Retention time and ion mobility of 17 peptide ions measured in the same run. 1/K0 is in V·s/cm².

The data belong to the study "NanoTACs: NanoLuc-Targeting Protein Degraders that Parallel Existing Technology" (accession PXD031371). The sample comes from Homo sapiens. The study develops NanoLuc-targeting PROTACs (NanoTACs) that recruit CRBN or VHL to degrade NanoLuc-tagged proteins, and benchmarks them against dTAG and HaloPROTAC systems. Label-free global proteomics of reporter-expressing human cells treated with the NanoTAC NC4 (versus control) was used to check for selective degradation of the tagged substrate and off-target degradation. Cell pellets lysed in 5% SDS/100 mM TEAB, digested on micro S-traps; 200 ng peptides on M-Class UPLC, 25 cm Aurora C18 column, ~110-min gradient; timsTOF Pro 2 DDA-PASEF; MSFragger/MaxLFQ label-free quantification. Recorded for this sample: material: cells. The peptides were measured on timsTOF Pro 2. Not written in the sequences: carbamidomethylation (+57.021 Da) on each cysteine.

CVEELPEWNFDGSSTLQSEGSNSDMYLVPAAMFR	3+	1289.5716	112.4	1.152
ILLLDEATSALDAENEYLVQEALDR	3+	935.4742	116.4	1.000
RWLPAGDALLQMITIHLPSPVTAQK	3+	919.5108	111.9	1.052
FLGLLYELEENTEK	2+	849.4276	105.7	1.129
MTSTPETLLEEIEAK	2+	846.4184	98.9	1.074
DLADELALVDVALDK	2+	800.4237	112.2	1.018
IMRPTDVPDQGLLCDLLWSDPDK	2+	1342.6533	106.8	1.336
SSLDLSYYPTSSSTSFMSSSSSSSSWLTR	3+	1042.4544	100.9	1.062
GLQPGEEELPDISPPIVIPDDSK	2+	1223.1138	100.7	1.254
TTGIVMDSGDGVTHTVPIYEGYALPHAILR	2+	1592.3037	96.6	1.505
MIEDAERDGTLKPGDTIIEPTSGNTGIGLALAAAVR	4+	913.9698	98.1	1.058
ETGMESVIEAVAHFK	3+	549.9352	101.8	0.825
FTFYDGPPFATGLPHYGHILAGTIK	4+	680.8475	102.3	0.963
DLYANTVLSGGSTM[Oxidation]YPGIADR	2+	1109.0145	99.9	1.200
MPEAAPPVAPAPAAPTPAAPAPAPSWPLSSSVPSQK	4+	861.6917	95.3	1.098
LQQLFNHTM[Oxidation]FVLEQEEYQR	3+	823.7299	97.4	0.932
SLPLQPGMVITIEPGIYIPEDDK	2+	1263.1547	108.6	1.286